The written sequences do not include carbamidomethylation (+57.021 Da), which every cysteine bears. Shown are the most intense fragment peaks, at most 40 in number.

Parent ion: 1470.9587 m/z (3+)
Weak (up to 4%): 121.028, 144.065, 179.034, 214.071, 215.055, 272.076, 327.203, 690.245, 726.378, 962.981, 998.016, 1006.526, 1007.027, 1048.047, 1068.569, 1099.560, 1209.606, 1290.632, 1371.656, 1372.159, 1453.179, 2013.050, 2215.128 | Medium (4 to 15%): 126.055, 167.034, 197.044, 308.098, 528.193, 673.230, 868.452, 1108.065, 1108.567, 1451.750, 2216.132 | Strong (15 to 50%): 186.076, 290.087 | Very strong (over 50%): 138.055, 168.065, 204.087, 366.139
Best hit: VN[Glycan:HexNAc4Hex6NeuGc2]LSFPSAQSLPASDTHLK - very likely, 90%
Elemental formula: C179H288N30O97; Calculated mass: 4409.8526 Da; Mass error: +0.4 ppm; Explained intensity: 90%; Backbone bonds with an ion: 4 of 18; Protein's organism: Mus musculus; Order not fixed by the main ion series: V1-L3, S4-F5, P6-Q9, S10-L11, P12-K19
Ions assigned: {"HexNAc": 204.087, "HexNAc fragment": 138.055, "HexHexNAc": 366.139, "HexNAc-2H2O": 168.065, "NeuGc-H2O": 290.087, "HexNAc-H2O": 186.076, "Y1^2+ isotope": 1108.567, "NeuGc": 308.098, "y8": 868.452, "Y1^2+": 1108.065, "y14": 1451.750, "Hex2HexNAc": 528.193, "Y1 isotope": 2216.132, "Y0^2+ isotope": 1007.027, "Y2^2+": 1209.606, "HexNAc fragment": 144.065, "Y1": 2215.128, "Y4^2+ isotope": 1372.159, "Y3^2+": 1290.632, "Y0^2+": 1006.526, "y14^2+": 726.378, "y10": 1068.569, "Y4^2+": 1371.656, "b3": 327.203}

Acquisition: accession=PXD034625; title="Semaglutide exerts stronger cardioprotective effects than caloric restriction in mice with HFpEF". The biological material was derived from Mus musculus. Cleavage enzyme: trypsin. Frag. method: HCD.